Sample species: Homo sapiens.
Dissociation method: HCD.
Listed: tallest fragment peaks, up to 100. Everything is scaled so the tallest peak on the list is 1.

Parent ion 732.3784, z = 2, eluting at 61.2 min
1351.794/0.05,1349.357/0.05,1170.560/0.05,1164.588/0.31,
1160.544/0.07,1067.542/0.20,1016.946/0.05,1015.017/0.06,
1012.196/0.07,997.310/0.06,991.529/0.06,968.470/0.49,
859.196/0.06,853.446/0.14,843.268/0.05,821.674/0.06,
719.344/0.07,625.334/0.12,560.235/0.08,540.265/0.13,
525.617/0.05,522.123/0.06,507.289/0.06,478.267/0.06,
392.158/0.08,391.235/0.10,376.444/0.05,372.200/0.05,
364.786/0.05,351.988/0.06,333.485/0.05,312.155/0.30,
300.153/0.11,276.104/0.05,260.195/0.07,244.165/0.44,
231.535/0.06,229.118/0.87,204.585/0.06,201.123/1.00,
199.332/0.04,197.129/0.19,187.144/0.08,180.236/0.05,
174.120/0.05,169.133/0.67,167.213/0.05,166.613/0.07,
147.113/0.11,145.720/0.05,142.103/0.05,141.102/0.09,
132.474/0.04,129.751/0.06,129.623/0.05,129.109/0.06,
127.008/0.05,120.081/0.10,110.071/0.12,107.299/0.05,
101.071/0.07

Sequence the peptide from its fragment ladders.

Converting the precursor at m/z 732.3784 (2+) to neutral mass gives 1462.742 Da.

The y ions, taken from the C-terminus, build up from water plus a proton (19.018):
y1 147.113: +128.095 = K
y2 244.165: +97.052 = P
y3 391.235: +147.070 = F
y4 478.267: +87.032 = S
y5 625.334: +147.067 = F
y7 853.446: +228.112 = a gap consistent with D + L/I, or E + V, or M + P
y8 968.470: +115.024 = D
y9 1067.542: +99.072 = V
y10 1164.588: +97.046 = P
Delta (MH+ - last y): 299.16 = a gap consistent with L/I + W

The b-ion series, read from the N-terminus, with a start of 1.007 (one proton):
b2 229.118: +228.111 = a gap consistent with D + L/I, or E + V, or M + P
b3 300.153: +71.035 = A

Partial sequence: [gap 228.111]APVD[gap 228.112]FSFPK.

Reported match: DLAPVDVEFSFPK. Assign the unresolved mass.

- DL: calculated 228.111, observed 228.111
- VE: calculated 228.111, observed 228.112
The whole peptide comes to 1462.734 Da, against 1462.742 measured.

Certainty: 99%
Fragment assignments: 120.081 is imm. F, 147.113 is y1, 169.133 is int(PV-28), 197.129 is int(PV), 201.123 is a2, 229.118 is b2, 244.165 is y2, 300.153 is b3, 312.155 is int(PVD), 391.235 is y3, 478.267 is y4, 540.265 is int(PVDVE), 625.334 is y5, 853.446 is y7, 968.470 is y8, 1067.542 is y9, 1164.588 is y10